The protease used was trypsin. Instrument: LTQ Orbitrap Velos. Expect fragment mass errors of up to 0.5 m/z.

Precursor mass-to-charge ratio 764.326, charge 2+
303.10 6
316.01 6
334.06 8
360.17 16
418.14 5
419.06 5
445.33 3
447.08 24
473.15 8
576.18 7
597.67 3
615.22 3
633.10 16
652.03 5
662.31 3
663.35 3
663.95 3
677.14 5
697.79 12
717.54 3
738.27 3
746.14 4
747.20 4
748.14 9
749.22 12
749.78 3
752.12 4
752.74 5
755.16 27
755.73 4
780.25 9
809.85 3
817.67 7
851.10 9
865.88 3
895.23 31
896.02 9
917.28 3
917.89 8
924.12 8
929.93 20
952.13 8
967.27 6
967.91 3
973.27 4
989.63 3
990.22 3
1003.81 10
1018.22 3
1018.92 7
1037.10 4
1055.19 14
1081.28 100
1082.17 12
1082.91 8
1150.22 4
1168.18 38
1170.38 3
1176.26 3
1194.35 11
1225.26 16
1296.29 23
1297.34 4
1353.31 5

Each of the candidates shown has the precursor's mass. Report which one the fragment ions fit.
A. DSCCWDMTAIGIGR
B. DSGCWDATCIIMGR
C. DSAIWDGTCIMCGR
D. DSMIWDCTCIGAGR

D fits best. Count the b and y ions that match: 3 for A, 4 for B, 3 for C and 22 for D.

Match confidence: very high
Annotated peaks: 303.10 (y3); 360.17 (y4); 473.15 (y5); 576.18 (y6); 677.14 (y7); 780.25 (y8); 895.23 (y9); 1081.28 (y10); 1194.35 (y11); 597.67 (y11++); 334.06 (b3); 447.08 (b4); 633.10 (b5); 748.14 (b6); 851.10 (b7); 952.13 (b8); 1055.19 (b9); 1168.18 (b10); 1225.26 (b11); 1296.29 (b12); 1353.31 (b13); 697.79 (y13-H2O++); 316.01 (b3-H2O); 615.22 (b5-H2O); 1037.10 (b9-H2O); 1150.22 (b10-H2O); 419.06 (a4); 755.16 (precursor-H2O++); 1082.17 (y10 13C); 1297.34 (b12 13C)